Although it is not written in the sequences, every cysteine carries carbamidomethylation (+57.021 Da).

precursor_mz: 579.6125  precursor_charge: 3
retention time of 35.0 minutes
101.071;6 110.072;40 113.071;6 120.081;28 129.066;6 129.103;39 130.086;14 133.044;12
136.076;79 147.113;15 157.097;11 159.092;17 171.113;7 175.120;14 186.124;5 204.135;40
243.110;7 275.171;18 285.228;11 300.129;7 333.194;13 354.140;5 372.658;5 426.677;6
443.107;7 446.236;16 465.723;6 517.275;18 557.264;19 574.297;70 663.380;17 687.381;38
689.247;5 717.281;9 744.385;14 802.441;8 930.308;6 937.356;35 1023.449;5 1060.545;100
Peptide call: FTHGNCYGIIGANGAGK
Probability: 99%
Modifications: only the fixed ones | Monoisotopic mass: 1735.8100 Da | Matched intensity: 67% | Bonds covered: 9 of 16
Peak labels:
101.071: int. GA-CO
110.072: H immonium
120.081: F immonium
129.066: int. GA
129.103: y1-H2O
130.086: y1-NH3
133.044: C(cam) immonium
136.076: Y immonium
147.113: y1
171.113: int. GI
186.124: y2-H2O
204.135: y2
243.110: int. GAN
275.171: y3
300.129: int. GANG
446.236: y5
517.275: y6
557.264: y7-NH3
574.297: y7
687.381: y8
717.281: b6
937.356: b8

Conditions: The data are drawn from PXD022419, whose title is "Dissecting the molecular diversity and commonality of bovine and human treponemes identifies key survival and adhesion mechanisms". The digestion used trypsin. Instrument | Q Exactive.